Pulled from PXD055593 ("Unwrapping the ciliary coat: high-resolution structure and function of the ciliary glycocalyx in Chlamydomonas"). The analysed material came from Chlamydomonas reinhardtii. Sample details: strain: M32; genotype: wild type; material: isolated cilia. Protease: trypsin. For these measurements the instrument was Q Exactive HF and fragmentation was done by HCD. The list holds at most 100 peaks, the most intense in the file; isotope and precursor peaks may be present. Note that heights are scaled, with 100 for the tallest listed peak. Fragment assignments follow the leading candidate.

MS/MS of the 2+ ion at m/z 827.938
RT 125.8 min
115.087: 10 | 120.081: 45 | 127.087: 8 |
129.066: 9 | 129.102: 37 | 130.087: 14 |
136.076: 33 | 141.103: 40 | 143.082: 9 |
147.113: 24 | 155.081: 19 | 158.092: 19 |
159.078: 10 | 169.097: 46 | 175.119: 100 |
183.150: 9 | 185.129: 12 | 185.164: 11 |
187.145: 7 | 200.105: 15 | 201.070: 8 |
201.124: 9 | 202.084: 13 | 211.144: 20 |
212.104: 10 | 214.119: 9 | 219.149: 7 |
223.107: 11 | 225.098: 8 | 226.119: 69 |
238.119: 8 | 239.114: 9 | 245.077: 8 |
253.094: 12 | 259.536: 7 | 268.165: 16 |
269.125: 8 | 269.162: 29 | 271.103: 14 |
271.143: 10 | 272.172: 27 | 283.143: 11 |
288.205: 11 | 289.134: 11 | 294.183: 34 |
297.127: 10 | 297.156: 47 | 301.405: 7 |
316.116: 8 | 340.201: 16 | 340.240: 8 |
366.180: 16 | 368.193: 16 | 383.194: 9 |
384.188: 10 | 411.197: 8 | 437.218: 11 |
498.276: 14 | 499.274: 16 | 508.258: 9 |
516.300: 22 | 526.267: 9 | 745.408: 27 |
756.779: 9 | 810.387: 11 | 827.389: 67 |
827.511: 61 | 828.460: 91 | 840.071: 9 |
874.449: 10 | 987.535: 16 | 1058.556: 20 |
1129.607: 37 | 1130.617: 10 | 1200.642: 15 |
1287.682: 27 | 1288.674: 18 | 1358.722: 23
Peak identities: 175.119 (y1 +R); 516.300 (y4 +PLM); 745.408 (y7 +GAT); 874.449 (y8 +E); 987.535 (y9 +L); 1058.556 (y10 +A); 1129.607 (y11 +A); 1200.642 (y12 +A); 1287.682 (y13 +S); 1358.722 (y14 +A); 169.097 (b2 +PA); 226.119 (b3 +G); 297.156 (b4 +A); 368.193 (b5 +A); 526.267 (b7 +SA); 158.092 (y1-17); 289.134 (y2-17); 499.274 (y4-17); 437.218 (b6-18); 508.258 (b7-18); 141.103 (a2); 269.162 (a4); 340.201 (a5); 115.087 (internal AA-28); 129.066 (internal AG); 143.082 (internal AA); 159.078 (internal AS); 183.150 (internal PL-28); 185.129 (internal AL); 200.105 (internal AGA); 211.144 (internal PL); 214.119 (internal AAA); 271.143 (internal AGAA); 1130.617 (y11 iso1)
Proposed peptide: PAGAASAAALEGATPLMR
How sure: confident, 99%
Modified residues: none | Formula: C70H119N21O23S | Explained intensity: 49% | Backbone bonds with an ion: 12 of 17 | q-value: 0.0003 | From protein: Uncharacterized protein (CHLRE_04g215250v5, A0A2K3DTS5) | Taxon: Chlamydomonas reinhardtii | Cleavage: one end was not made by the enzyme | Order taken from the database: P1-A2, G12-T14, P15-M17